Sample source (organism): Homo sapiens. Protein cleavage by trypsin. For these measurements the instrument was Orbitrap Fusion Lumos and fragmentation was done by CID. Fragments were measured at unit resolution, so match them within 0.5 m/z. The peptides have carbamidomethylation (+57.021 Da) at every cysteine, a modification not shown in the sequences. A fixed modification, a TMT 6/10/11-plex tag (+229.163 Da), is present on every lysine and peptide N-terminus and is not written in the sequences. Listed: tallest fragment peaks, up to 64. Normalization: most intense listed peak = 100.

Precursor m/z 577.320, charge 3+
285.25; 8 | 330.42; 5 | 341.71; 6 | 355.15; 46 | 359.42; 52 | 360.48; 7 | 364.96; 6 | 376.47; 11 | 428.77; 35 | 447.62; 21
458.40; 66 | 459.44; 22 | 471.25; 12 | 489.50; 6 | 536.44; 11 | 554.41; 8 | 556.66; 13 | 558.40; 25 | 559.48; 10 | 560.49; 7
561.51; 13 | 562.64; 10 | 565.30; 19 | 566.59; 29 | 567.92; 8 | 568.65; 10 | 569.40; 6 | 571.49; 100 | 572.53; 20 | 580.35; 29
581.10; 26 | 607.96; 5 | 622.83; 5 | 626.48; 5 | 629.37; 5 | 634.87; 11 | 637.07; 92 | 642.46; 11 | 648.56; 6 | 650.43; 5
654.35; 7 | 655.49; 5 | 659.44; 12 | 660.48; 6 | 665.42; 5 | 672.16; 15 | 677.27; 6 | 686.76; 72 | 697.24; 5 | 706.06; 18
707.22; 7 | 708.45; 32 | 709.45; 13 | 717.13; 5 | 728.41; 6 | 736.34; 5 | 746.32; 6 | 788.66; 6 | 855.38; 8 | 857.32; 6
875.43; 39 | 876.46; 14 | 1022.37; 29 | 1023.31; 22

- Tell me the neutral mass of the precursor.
  The neutral mass is 1728.938 Da, from (m/z − 1.00728) × 3.

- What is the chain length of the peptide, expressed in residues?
  It contains 14 residues.

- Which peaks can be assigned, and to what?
  355.15: y6++, 359.42: y3, 360.48: y3 iso1, 458.40: y4, 536.44: y9++, 554.41: y5-NH3, 558.40: b4, 559.48: b4 iso1, 571.49: y5, 572.53: y5 iso1, 580.35: b9++, 659.44: b5, 660.48: b5 iso1, 672.16: y12++, 686.76: b11++, 708.45: y6, 709.45: y6 iso1, 728.41: b6-H2O, 746.32: b6, 875.43: b7, 876.46: b7 iso1

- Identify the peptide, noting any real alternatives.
  SAAVTSEFHLVPSR, 99%

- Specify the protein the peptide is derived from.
  Nectin-4 (NECTIN4, Q96NY8), residues 201 to 214.

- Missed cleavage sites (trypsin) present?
  It has none.